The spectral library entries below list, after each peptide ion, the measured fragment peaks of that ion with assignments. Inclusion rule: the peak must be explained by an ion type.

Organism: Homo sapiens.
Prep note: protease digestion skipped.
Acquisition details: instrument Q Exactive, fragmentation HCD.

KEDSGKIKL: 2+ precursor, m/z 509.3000
84.081|999 immonium K-NH3,
86.097|912 immonium L/I,
101.108|124 a1,
102.055|175 immonium E,
132.102|544 y1,
240.134|285 b2-H2O,
260.197|256 y2,
443.754|436 b8^2,
500.295|231 precursor-H2O^2,
500.791|438 precursor-NH3^2,
645.325|123 b6,
740.393|161 b7-H2O,
760.457|272 y7,
889.499|329 y8
ID confidence: 0.99

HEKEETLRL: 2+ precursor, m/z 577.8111
84.045|160 immonium E-H2O,
84.081|380 immonium K-NH3,
86.097|762 immonium L/I,
102.055|165 immonium E,
110.072|999 immonium H,
132.102|212 y1,
239.114|267 a2,
249.099|198 b2-H2O,
267.109|886 b2,
760.419|226 y6,
888.515|825 y7,
1017.557|392 y8
ID confidence: 0.99

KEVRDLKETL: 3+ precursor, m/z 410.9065
86.097|999 immonium L/I,
102.055|183 immonium E,
132.102|305 y1,
215.139|70 y2-H2O,
233.149|84 y2,
240.134|62 b2-H2O,
487.289|79 y8^2,
491.273|72 b8-NH3^2,
513.316|151 b4,
541.795|71 b9-NH3^2,
551.809|197 y9^2,
741.424|61 b6
ID confidence: 0.99

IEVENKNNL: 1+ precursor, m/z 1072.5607
86.097|76 immonium L/I,
342.202|107 b3,
343.160|152 VEN internal,
354.179|59 ENK-H2O internal,
357.187|61 NKN internal,
372.187|116 ENK internal,
471.250|272 b4,
488.283|377 y4,
585.295|403 b5,
602.326|431 y5,
696.352|207 b6-NH3,
713.379|359 b6,
714.347|126 y6-NH3,
731.363|229 y6,
809.411|155 b7-H2O,
810.399|287 b7-NH3,
813.407|128 y7-NH3,
827.425|472 b7,
830.438|323 y7,
924.441|146 b8-NH3,
941.468|402 b8,
959.481|79 y8,
1054.550|138 precursor-H2O,
1055.539|999 precursor-NH3
ID confidence: 0.99

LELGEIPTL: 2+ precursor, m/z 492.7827
70.066|714 immonium P,
74.061|49 immonium T,
86.097|999 immonium L/I,
102.055|60 immonium E,
132.102|432 y1,
171.113|172 LG internal,
181.097|46 PT-H2O internal,
187.071|88 GE internal,
199.108|321 PT internal,
211.144|31 IP internal,
215.139|490 a2,
233.150|223 y2,
243.134|578 b2,
300.155|334 ELG internal,
312.191|427 y3-H2O,
330.202|665 y3,
356.218|99 b3,
385.244|81 a4,
413.239|161 b4,
425.276|37 y4-H2O,
429.198|122 ELGE internal,
443.286|70 y4,
514.287|86 a5,
524.271|88 b5-H2O,
542.282|282 b5,
611.340|53 y6-H2O,
627.373|82 a6,
637.357|36 b6-H2O,
655.365|155 b6,
724.425|48 y7-H2O
ID confidence: 0.99